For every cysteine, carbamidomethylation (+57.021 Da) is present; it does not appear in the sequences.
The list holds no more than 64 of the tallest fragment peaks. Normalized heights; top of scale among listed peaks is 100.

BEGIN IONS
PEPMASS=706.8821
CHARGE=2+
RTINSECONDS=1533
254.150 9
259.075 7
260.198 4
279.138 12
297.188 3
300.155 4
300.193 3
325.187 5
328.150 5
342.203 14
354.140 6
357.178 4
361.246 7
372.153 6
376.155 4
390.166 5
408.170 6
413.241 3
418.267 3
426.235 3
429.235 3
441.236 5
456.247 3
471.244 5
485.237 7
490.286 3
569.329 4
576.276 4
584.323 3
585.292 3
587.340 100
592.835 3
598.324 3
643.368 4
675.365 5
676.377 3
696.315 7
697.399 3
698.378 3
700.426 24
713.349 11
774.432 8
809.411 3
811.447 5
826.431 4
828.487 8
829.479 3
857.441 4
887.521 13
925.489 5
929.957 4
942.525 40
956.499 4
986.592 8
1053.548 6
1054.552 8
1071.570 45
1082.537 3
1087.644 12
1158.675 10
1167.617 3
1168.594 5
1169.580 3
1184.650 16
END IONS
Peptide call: DIIENQIPETLK
Chance of being right: 0.99
Monoisotopic mass: 1411.7559 Da; Precursor mass error: -4.4 ppm; Explained intensity: 65%; Backbone bonds with an ion: 9 of 11; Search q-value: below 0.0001; Organism: Myxococcus xanthus; Observed mass: 1411.750 Da
Peak identities: {"260.198": "y2", "328.150": "internal-PET", "342.203": "b3", "354.140": "internal-ENQ-18", "357.178": "internal-IEN", "361.246": "y3", "372.153": "internal-ENQ", "441.236": "internal-IPET", "471.244": "b4", "485.237": "internal-IENQ", "490.286": "y4", "569.329": "y5-18", "584.323": "y10-17(2+)", "585.292": "b5", "587.340": "y5", "592.835": "y10(2+)", "696.315": "b6-17", "698.378": "precursor-17(2+)", "700.426": "y6", "713.349": "b6", "809.411": "b7-17", "826.431": "b7", "828.487": "y7", "942.525": "y8", "1054.552": "y9-17", "1071.570": "y9", "1167.617": "y10-17", "1184.650": "y10"}
Probable co-eluting peptide: GPVATVLVQEGTLK (2+), giving b3 254.150, b4 325.187, y4 418.267, b5 426.235, y6 675.365, y7 774.432, y8 887.521, y9 986.592, y10 1087.644, y11 1158.675

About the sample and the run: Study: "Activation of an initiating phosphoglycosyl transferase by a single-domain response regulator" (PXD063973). Source species: Myxococcus xanthus DK 1622. Sample details: strain: DK1622 background; material: cells. Protease for the digest: trypsin. The measurements used Orbitrap Exploris 480 as the mass spectrometer and HCD for fragmentation.